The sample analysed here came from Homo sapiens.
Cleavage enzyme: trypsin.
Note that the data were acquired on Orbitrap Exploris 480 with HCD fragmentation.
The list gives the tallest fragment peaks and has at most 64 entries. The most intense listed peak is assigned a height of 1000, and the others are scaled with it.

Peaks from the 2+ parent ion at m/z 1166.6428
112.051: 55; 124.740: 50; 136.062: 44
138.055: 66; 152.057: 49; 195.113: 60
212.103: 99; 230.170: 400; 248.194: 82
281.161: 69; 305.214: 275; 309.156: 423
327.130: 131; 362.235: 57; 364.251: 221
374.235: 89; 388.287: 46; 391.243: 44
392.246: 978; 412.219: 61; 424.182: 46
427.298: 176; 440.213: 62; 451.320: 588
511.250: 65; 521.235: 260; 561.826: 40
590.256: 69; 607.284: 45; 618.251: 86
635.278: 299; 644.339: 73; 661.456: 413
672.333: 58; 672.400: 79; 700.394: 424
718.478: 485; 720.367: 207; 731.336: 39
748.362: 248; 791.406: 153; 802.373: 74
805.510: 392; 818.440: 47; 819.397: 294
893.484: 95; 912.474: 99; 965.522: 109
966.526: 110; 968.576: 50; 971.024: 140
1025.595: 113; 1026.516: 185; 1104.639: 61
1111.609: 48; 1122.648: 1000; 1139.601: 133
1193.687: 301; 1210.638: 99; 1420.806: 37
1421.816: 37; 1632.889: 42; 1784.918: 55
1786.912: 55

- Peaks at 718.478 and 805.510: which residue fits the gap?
  The peaks are 87.032 apart, matching serine (S) with residue mass 87.032.

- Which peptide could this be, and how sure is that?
  (+304.21)-SPPNPDNIAPGYSGPLK(+304.21)
P(correct): 99%

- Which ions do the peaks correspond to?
  - internal PP, 195.11
- internal PN, 212.10
- intact tag, 305.21
- internal PPN, 309.16
- internal NPD, 327.13
- a1+, 364.25
- b1+, 392.25
- internal PNPD, 424.18
- internal PDNI, 440.21
- y1+, 451.32
- internal PDNIA, 511.25
- internal PPNPD, 521.24
- y8++, 561.83
- internal PPNPDN, 635.28
- y3+, 661.46
- a4+, 672.40
- b4+, 700.39
- y4+, 718.48
- y5+, 805.51
- b6+, 912.47
- y6+, 968.58
- y16++, 971.02
- y7+, 1025.60
- b7+, 1026.52
- y8-H2O+, 1104.64
- a8+, 1111.61
- y8+, 1122.65
- b8+, 1139.60
- y9+, 1193.69
- b9+, 1210.64
- y11+, 1420.81
- y11+ 13C, 1421.82
- y13+, 1632.89